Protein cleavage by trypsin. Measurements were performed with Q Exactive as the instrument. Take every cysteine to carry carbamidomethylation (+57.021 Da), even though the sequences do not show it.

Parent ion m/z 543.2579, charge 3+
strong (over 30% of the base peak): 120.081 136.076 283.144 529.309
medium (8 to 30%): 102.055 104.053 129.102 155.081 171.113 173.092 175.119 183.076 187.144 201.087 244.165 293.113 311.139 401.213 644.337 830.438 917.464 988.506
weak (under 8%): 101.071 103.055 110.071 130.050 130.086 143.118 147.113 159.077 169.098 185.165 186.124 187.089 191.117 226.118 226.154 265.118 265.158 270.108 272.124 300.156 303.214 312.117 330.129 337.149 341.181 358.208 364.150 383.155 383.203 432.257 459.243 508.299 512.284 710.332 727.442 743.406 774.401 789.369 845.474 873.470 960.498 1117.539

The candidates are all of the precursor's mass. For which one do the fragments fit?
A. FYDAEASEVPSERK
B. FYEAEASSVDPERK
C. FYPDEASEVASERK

B fits best. Ion matches (b and y): 5 for A, 13 for B and 4 for C.

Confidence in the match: 99%
What each peak is: 120.081 = imm F, 529.309 = y4, 136.076 = imm Y, 283.144 = a2, 129.102 = y1-H2O, 201.087 = EA internal, 173.092 = EA-CO internal, 917.464 = y8, 644.337 = y5, 183.076 = EA-H2O internal, 988.506 = y9, 102.055 = imm E, 293.113 = YE internal, 830.438 = y7, 311.139 = b2, 265.158 = y4^2, 265.118 = YE-CO internal, 147.113 = y1, 312.117 = EAE-H2O internal, 303.214 = y2, 130.086 = y1-NH3, 743.406 = y6, 330.129 = EAE internal, 272.124 = AEA internal, 364.150 = YEA internal, 383.203 = PER internal, 512.284 = y4-NH3, 1117.539 = y10, 459.243 = y8^2, 432.257 = y3, 159.077 = AS internal